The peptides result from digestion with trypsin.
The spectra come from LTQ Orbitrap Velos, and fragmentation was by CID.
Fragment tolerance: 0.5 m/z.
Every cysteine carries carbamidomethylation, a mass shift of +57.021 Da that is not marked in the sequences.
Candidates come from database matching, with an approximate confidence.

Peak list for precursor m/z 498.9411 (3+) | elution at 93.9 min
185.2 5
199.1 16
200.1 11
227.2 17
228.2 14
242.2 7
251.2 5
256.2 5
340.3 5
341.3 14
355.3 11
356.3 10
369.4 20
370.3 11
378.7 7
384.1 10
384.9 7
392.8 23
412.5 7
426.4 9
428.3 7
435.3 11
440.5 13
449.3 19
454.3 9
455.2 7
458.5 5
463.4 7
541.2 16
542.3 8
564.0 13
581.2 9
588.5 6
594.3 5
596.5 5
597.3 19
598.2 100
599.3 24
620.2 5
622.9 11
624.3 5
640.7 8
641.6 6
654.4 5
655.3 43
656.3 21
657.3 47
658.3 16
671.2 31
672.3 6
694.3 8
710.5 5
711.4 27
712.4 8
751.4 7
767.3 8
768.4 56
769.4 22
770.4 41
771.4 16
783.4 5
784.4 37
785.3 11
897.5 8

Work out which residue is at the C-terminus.
The residue is arginine (R).

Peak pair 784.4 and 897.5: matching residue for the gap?
The interval measures 113.1 and matches leucine or isoleucine (L/I), residue mass 113.1.

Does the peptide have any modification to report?
Yes, a heavy SILAC label on K2 and a heavy SILAC label on R12.

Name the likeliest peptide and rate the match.
#1 NK(+8.01)YQELINDIAR(+10.01) [firm, 99%]

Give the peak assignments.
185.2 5 ?
199.1 16 ?
200.1 11 ?
227.2 17 ?
228.2 14 ?
242.2 7 ?
251.2 5 b2
256.2 5 y2
340.3 5 ?
341.3 14 ?
355.3 11 ?
356.3 10 ?
369.4 20 ?
370.3 11 ?
378.7 7 ?
384.1 10 ?
384.9 7 ?
392.8 23 b6++
412.5 7 ?
426.4 9 ?
428.3 7 ?
435.3 11 ?
440.5 13 ?
449.3 19 b7++
454.3 9 ?
455.2 7 ?
458.5 5 ?
463.4 7 ?
541.2 16 y9++
542.3 8 ?
564.0 13 b9++
581.2 9 ?
588.5 6 ?
594.3 5 ?
596.5 5 ?
597.3 19 ?
598.2 100 y5
599.3 24 y5 M+1
620.2 5 b10++
622.9 11 y10++
624.3 5 ?
640.7 8 ?
641.6 6 ?
654.4 5 ?
655.3 43 ?
656.3 21 ?
657.3 47 ?
658.3 16 ?
671.2 31 b5
672.3 6 b5 M+1
694.3 8 y6-NH3
710.5 5 ?
711.4 27 y6
712.4 8 y6 M+1
751.4 7 ?
767.3 8 ?
768.4 56 ?
769.4 22 ?
770.4 41 ?
771.4 16 ?
783.4 5 ?
784.4 37 b6
785.3 11 b6 M+1
897.5 8 b7

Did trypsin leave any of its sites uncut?
None present.

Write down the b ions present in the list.
b2, b5, b6, b7, b9 and b10.

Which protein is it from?
Ras GTPase-activating-like protein IQGAP1 (IQGAP1, P46940), residues 1476 to 1487.

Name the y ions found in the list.
y2, y5, y6, y9 and y10.